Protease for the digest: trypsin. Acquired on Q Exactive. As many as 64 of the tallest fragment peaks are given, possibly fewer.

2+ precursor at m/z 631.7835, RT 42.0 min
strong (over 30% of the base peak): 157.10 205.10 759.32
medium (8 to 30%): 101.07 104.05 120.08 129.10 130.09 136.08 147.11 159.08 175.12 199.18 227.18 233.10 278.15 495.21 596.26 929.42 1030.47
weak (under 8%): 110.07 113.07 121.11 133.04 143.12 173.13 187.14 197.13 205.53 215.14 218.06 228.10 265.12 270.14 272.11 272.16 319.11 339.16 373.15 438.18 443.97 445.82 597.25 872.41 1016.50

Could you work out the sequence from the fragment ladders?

Precursor: m/z 631.7835; charge: 2+; neutral mass: 1261.552 Da.

y series, C-terminal residue first, counted from water plus a proton (19.018):
y1 147.11: +128.09 = K
y2 278.15: +131.04 = M
y3 438.18: +160.03 = C(+57.02)
y4 495.21: +57.03 = G
y5 596.26: +101.05 = T
y6 759.32: +163.06 = Y
y7 872.41: +113.09 = L/I
y8 929.42: +57.01 = G
y9 1030.47: +101.05 = T
From the last y ion to the whole peptide (MH+): 232.09 = possibly M + T (order not shown)

Together the steps give [232.09]TGLYTGC[+57.0215]MK, with each open stretch written as its mass. Leu and Ile weigh the same, so both are written L.

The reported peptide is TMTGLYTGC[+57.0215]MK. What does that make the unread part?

232.09 Da is TM, whose residues add up to 232.088.
The whole peptide comes to 1261.551 Da, against 1261.552 measured.

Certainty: 0.99
What each peak is: y1+ = 147.11; y2+ = 278.15; y3+ = 438.18; y4+ = 495.21; y5+ = 596.26; y6+ = 759.32; y7+ = 872.41; y8+ = 929.42; y9+ = 1030.47; b2+ = 233.10; y1-H2O+ = 129.10; y1-NH3+ = 130.09; b4-H2O+ = 373.15; a2+ = 205.10; internal TG = 159.08; internal GC[+57.0215] = 218.06; internal YT = 265.12; internal TGL = 272.16; internal TGC[+57.0215] = 319.11; imm(M) = 104.05; imm(C(cam)) = 133.04; imm(Y) = 136.08